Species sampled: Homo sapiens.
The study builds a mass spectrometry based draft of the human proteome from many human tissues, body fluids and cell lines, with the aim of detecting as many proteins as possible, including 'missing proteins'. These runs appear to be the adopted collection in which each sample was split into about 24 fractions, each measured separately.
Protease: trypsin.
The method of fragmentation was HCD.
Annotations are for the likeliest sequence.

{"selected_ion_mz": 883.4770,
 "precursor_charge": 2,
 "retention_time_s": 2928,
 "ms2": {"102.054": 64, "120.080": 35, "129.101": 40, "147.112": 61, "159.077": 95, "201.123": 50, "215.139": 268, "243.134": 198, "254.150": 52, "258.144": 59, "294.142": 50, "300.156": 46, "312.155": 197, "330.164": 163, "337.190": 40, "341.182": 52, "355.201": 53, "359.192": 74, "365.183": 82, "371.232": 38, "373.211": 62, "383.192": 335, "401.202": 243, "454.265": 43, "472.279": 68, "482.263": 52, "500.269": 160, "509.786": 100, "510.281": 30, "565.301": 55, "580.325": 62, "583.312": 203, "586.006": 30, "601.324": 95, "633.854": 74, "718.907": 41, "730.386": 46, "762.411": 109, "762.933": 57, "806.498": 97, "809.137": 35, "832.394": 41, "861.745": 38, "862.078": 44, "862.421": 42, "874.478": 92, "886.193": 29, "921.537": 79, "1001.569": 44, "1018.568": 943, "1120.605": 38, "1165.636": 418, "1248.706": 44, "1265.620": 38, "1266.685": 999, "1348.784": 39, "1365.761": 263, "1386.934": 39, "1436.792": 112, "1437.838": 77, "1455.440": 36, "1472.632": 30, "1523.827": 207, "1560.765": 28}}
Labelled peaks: 147.112 (y1 +K) | 580.325 (y4 +RNY) | 806.498 (y6 +II) | 1018.568 (y8 +PD) | 509.786 (y8(2+)) | 1165.636 (y9 +F) | 583.312 (y9(2+)) | 1266.685 (y10 +T) | 633.854 (y10(2+)) | 1365.761 (y11 +V) | 1436.792 (y12 +A) | 718.907 (y12(2+)) | 1523.827 (y13 +S) | 762.411 (y13(2+)) | 243.134 (b2 +EL) | 330.164 (b3 +S) | 401.202 (b4 +A) | 500.269 (b5 +V) | 601.324 (b6 +T) | 129.101 (y1-18) | 312.155 (b3-18) | 383.192 (b4-18) | 482.263 (b5-18) | 730.386 (b7-18) | 102.054 (a1) | 215.139 (a2) | 373.211 (a4) | 472.279 (a5) | 874.478 (precursor-18(2+)) | 159.077 (int(SA)) | 201.123 (int(LS)) | 258.144 (int(SAV)) | 359.192 (int(SAVT)) | 120.080 (F immonium)
Call: ELSAVTFPDIIRNYK
Probability correct: 99%
Mods: none
Theoretical neutral mass: 1764.9410 Da
Precursor mass error: -0.9 ppm
Bond coverage: 9 of 14
Neutral mass: 1764.939 Da